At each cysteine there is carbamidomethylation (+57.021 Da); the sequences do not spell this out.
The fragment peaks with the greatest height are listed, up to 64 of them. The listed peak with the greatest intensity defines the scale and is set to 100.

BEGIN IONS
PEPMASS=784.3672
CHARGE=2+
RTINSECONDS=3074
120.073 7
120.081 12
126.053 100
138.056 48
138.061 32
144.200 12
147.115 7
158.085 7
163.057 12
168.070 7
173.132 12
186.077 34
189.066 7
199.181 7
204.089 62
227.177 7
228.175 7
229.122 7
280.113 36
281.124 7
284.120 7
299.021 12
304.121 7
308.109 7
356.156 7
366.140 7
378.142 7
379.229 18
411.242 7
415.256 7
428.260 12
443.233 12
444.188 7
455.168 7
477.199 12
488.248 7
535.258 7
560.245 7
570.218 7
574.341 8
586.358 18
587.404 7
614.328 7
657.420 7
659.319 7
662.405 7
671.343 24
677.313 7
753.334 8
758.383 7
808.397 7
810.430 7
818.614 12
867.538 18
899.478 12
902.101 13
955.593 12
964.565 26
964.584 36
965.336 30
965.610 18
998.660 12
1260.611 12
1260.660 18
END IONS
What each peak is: y4 = 428.260; y6 = 614.328; y7 = 671.343; y9 = 899.478; y12 = 1260.611; b2 = 308.109; b3 = 455.168; b4 = 570.218; y4-NH3 = 411.242; a2 = 280.113; Imm-F = 120.081
Proposed sequence: CFFDVDIGGEPVGR
Reliability: high
Chemical formula: C69H102N18O22S | Mass error: +3.9 ppm | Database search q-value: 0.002 | Measured neutral mass: 1566.720 Da | Order not fixed by the main ion series: C1-F2, D6-I7, G9-E10, P11-R14

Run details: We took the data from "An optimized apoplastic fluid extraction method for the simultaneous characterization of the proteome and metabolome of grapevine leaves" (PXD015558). Sample origin: Vitis vinifera. The study optimises a vacuum-infiltration-centrifugation method to extract apoplastic fluid from grapevine leaves for simultaneous proteome and metabolome profiling. Two cultivars, Trincadeira and Regent, were sampled from clonal plants. Proteins were fractionated by 1D gel and digested in-gel. Sample details: material: leaf apoplastic fluid; extract: apoplastic proteins, methanol/ammonium acetate precipitated, in-gel trypsin digest. The protease here was trypsin. Recorded on TripleTOF 6600.